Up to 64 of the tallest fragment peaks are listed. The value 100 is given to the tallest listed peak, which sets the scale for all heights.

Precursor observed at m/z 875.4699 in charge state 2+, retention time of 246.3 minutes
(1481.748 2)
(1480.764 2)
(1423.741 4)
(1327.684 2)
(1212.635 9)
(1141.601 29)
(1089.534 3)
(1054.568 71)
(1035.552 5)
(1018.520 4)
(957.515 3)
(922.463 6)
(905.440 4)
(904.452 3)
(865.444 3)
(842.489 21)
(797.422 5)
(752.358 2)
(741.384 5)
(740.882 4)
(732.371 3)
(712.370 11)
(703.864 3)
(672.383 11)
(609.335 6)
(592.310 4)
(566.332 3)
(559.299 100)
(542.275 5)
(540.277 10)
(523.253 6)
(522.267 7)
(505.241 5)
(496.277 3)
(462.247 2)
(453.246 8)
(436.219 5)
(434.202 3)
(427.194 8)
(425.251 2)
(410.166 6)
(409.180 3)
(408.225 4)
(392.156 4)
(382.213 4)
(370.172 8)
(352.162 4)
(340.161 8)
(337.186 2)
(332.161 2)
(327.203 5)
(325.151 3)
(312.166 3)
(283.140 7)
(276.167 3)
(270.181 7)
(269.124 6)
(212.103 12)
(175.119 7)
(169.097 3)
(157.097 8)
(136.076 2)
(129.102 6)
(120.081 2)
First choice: [Carbamyl]-LLGPNASPDGLIPWTR
How sure: 0.99
Mods: carbamylation on the N-terminus; Intensity explained: 74%; Cleavages seen: 13 of 15
Labelled peaks:
(1481.748 2) none
(1480.764 2) y14
(1423.741 4) y13
(1327.684 2) none
(1212.635 9) y11
(1141.601 29) y10
(1089.534 3) none
(1054.568 71) y9
(1035.552 5) none
(1018.520 4) none
(957.515 3) y8
(922.463 6) none
(905.440 4) none
(904.452 3) none
(865.444 3) none
(842.489 21) y7
(797.422 5) y15²⁺
(752.358 2) none
(741.384 5) y14²⁺ iso1
(740.882 4) y14²⁺
(732.371 3) y14-NH3²⁺
(712.370 11) y13²⁺
(703.864 3) y13-NH3²⁺
(672.383 11) y5
(609.335 6) b6
(592.310 4) b6-NH3
(566.332 3) none
(559.299 100) y4
(542.275 5) y4-NH3
(540.277 10) none
(523.253 6) none
(522.267 7) none
(505.241 5) none
(496.277 3) internal-PDGLI
(462.247 2) y3
(453.246 8) none
(436.219 5) none
(434.202 3) none
(427.194 8) none
(425.251 2) none
(410.166 6) none
(409.180 3) none
(408.225 4) none
(392.156 4) none
(382.213 4) none
(370.172 8) internal-PNAS
(352.162 4) none
(340.161 8) internal-GPNA
(337.186 2) none
(332.161 2) none
(327.203 5) b3
(325.151 3) none
(312.166 3) none
(283.140 7) internal-PNA
(276.167 3) y2
(270.181 7) b2
(269.124 6) internal-GPN
(212.103 12) internal-PN
(175.119 7) y1
(169.097 3) none
(157.097 8) b1
(136.076 2) none
(129.102 6) a1
(120.081 2) none

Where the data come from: Taxon: Homo sapiens. Recorded for this sample: material: cell line; strain: KURAMOCHI. Cleavage enzyme: trypsin. The technique used to fragment the peptides was HCD.